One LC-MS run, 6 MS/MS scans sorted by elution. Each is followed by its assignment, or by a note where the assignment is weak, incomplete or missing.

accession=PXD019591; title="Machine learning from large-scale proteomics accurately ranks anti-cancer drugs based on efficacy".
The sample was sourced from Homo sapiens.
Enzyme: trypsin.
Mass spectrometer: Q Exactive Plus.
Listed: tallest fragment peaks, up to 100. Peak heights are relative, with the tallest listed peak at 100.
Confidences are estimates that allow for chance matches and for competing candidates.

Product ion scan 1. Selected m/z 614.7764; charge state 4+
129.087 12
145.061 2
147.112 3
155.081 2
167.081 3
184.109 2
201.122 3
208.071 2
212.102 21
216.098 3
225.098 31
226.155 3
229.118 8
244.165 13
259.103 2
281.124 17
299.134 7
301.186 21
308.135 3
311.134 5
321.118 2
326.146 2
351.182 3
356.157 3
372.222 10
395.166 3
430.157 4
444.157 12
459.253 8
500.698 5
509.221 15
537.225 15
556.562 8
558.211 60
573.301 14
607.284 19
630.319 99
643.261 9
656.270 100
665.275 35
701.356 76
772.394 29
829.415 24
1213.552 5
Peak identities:
mz,ion
147.112,y1
244.165,y2
301.186,y3
372.222,y4
459.253,y5
573.301,y6
630.319,y7
701.356,y8
351.182,y8^2+
772.394,y9
829.415,y10
225.098,b2
326.146,b3
444.157,b8^2+
500.698,b9^2+
558.211,b10^2+
665.275,b12^2+
226.155,y2-H2O
308.135,b3-H2O
395.166,b4-H3PO4
509.221,b10-H3PO4^2+
656.270,b12-H2O^2+
145.061,int(SG)
155.081,int(GP)
184.109,int(PN-CO)
201.122,int(LD-CO)
212.102,int(PN)
216.098,int(SGA)
229.118,int(LD)
259.103,int(NSG)
281.124,int(PNS-H2O)
299.134,int(PNS)
356.157,int(PNSG)
Assignment: SHTS(ph)EGAHLDITPNSGAAGNSAGPK
Estimated probability: 0.90
Other possibilities: SHT(ph)SEGAHLDITPNSGAAGNSAGPK, probability 0.05
The site of the modification is ambiguous.
Molecular formula: C97H155N32O41P
Cleavages seen: 16 of 24
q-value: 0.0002
Measured neutral mass: 2455.076 Da

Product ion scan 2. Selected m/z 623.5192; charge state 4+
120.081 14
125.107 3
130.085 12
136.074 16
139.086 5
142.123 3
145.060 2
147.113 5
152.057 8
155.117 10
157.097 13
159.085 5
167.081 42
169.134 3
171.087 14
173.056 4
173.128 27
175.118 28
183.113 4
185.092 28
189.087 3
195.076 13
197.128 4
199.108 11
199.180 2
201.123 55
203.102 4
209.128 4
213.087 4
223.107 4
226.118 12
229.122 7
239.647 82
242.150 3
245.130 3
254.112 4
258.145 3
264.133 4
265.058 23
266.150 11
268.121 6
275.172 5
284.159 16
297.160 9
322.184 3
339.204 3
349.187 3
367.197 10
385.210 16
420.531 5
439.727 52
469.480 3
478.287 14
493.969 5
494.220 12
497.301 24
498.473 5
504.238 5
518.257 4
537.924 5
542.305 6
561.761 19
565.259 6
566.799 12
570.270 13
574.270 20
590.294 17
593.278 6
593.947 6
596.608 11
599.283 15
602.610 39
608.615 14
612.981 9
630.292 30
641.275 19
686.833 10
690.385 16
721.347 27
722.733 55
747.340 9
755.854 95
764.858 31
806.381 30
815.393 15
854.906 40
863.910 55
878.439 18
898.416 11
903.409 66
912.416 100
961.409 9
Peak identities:
mz,ion
175.118,y1
478.287,y3
239.647,y3^2+
297.160,y4^2+
878.439,y7
439.727,y7^2+
561.761,y9^2+
630.292,y10^2+
420.531,y10^3+
686.833,y11^2+
201.123,b2
721.347,y12-H3PO4^2+
764.858,y13-H3PO4^2+
815.393,y14-H3PO4^2+
863.910,y15-H3PO4^2+
183.113,b2-H2O
284.159,b3-H2O
385.210,b4-H2O
173.128,a2
120.081,imm(F)
Assignment: LSTTPS(ph)PTSS(ph)LHEDGVEDFRR
Estimated probability: 0.45
Other possibilities: LSTT(ph)PSPTSS(ph)LHEDGVEDFRR, probability 0.25; LST(ph)TPSPTSS(ph)LHEDGVEDFRR, probability 0.10; LSTTPS(ph)PTS(ph)SLHEDGVEDFRR, probability 0.05
The site of the modification is ambiguous.
Measured neutral mass: 2490.048 Da

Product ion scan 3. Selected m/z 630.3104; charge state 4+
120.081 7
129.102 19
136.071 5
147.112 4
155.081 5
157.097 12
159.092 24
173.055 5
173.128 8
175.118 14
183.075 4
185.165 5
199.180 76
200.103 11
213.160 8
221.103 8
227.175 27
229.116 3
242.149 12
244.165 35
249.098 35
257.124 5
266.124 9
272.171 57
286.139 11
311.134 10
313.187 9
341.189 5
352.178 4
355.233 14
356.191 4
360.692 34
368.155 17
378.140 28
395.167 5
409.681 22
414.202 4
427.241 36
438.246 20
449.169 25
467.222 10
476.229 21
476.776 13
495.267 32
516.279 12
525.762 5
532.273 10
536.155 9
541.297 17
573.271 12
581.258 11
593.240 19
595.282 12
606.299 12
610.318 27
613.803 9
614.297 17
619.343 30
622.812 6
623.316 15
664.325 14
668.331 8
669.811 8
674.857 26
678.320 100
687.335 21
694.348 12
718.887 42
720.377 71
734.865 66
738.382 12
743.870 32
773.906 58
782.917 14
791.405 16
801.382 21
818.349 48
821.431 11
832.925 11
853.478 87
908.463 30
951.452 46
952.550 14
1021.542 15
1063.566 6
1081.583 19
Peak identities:
mz,ion
175.118,y1
272.171,y2
593.240,y5
818.349,y7
409.681,y7^2+
266.124,b2
395.167,b3
622.812,b11^2+
687.335,b12^2+
743.870,b13^2+
341.189,y3-H3PO4
438.246,y4-H3PO4
495.267,y5-H3PO4
623.316,y6-H3PO4
720.377,y7-H3PO4
360.692,y7-H3PO4^2+
821.431,y8-H3PO4
249.098,b2-NH3
378.140,b3-NH3
449.169,b4-NH3
613.803,b11-H2O^2+
614.297,b11-NH3^2+
678.320,b12-H2O^2+
734.865,b13-H2O^2+
791.405,b14-H2O^2+
155.081,int(GP)
199.180,int(LL-CO)
227.175,int(LL)
Assignment: QHEAPSNRPLNELLTPQGPS(ph)PR
Estimated probability: 0.99
Molecular formula: C104H169N34O37P
Cleavages seen: 9 of 21
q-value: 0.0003
Measured neutral mass: 2517.212 Da

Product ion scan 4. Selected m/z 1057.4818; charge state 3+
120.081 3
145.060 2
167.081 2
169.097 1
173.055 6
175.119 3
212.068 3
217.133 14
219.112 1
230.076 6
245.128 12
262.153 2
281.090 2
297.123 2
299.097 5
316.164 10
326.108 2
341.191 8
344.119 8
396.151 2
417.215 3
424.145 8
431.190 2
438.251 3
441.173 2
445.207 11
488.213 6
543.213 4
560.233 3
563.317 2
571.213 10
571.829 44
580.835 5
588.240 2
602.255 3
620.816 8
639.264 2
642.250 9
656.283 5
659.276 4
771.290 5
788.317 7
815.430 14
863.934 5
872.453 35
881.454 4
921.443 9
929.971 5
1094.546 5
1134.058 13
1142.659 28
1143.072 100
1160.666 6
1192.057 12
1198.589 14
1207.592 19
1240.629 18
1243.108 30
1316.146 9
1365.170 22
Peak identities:
mz,ion
175.119,y1
1240.629,y10
620.816,y10^2+
921.443,y15^2+
1192.057,y20^2+
173.055,b2
230.076,b3
344.119,b4
441.173,b5
588.240,b6
659.276,b7
788.317,b8
341.191,y3-H3PO4
438.251,y7-H3PO4^2+
1142.659,y10-H3PO4
571.829,y10-H3PO4^2+
815.430,y14-H3PO4^2+
872.453,y15-H3PO4^2+
929.971,y16-H3PO4^2+
1094.546,y19-H3PO4^2+
1143.072,y20-H3PO4^2+
1207.592,y21-H3PO4^2+
1243.108,y22-H3PO4^2+
1365.170,y24-H3PO4^2+
212.068,b3-H2O
326.108,b4-H2O
424.145,b5-NH3
571.213,b6-NH3
642.250,b7-NH3
771.290,b8-NH3
145.060,a2
169.097,int(PA)
217.133,int(PF-CO)
219.112,int(FA)
245.128,int(PF)
316.164,int(PFA)
445.207,int(PFAE)
488.213,int(PFQD)
656.283,int(PSELDN)
120.081,imm(F)
Assignment: DGGNPFAEPSELDNPFQDPAVIQHRPS(ph)R
Estimated probability: 0.99
Molecular formula: C134H201N40O48P
Cleavages seen: 10 of 27
Measured neutral mass: 3169.424 Da

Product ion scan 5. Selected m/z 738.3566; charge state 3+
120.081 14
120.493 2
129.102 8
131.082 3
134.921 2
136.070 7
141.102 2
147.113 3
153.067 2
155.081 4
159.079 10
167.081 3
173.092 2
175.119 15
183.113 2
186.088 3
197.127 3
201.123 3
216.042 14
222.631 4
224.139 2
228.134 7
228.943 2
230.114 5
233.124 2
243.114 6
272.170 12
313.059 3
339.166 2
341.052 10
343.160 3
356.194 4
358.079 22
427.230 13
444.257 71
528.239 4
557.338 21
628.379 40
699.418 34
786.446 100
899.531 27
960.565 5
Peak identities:
mz,ion
175.119,y1
444.257,y4
222.631,y4^2+
557.338,y5
628.379,y6
699.418,y7
786.446,y8
899.531,y9
358.079,b2
427.230,y4-NH3
341.052,b2-NH3
216.042,a1
155.081,int(TA-H2O)
173.092,int(TA)
183.113,int(LS-H2O)
201.123,int(LS)
228.134,int(LN)
230.114,int(TAG)
343.160,int(DLN)
356.194,int(LNQ)
Assignment: Y(ph)NSTAGIGDLNQLSAAIPATR
Estimated probability: 0.50
Other possibilities: YNS(ph)TAGIGDLNQLSAAIPATR, probability 0.25; YNST(ph)AGIGDLNQLSAAIPATR, probability 0.15
The site of the modification is ambiguous.
Measured neutral mass: 2212.048 Da

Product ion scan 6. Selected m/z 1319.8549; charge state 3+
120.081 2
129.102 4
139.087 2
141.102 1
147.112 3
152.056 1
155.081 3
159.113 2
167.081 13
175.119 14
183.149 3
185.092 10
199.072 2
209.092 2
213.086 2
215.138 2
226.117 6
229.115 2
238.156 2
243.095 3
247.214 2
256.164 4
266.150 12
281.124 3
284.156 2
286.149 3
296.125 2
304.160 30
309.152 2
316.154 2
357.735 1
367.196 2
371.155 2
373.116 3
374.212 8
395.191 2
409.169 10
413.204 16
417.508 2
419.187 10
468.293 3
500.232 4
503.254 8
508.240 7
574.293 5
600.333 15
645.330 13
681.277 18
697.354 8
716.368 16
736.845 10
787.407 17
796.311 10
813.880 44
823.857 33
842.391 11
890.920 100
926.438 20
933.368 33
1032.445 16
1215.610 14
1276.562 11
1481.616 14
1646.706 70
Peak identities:
mz,ion
175.119,y1
304.160,y2
419.187,y3
681.277,y5
796.311,y6
933.368,y7
1032.445,y8
1276.562,y10
1646.706,y14
823.857,y14^2+
1481.616,y27^2+
243.095,b2
286.149,y2-H2O
409.169,b4-H2O
508.240,b5-H2O
155.081,int(PG)
167.081,int(PS-H2O)
185.092,int(PS)
213.086,int(DP)
371.155,int(DPSA)
413.204,int(EPSV)
500.232,int(PSVES)
120.081,imm(F)
Assignment: (ac)-AEPSVESSS(ph)PGGSATSDDHEFDPSADMLVHDFDDER
Estimated probability: 0.45
Other possibilities: (ac)-AEPS(ph)VESSSPGGSATSDDHEFDPSADMLVHDFDDER, probability 0.20; (ac)-AEPSVES(ph)SSPGGSATSDDHEFDPSADMLVHDFDDER, probability 0.10; (ac)-AEPSVESS(ph)SPGGSATSDDHEFDPSADMLVHDFDDER, probability 0.05; anything else, probability 0.20
The site of the modification is ambiguous.
Measured neutral mass: 3956.543 Da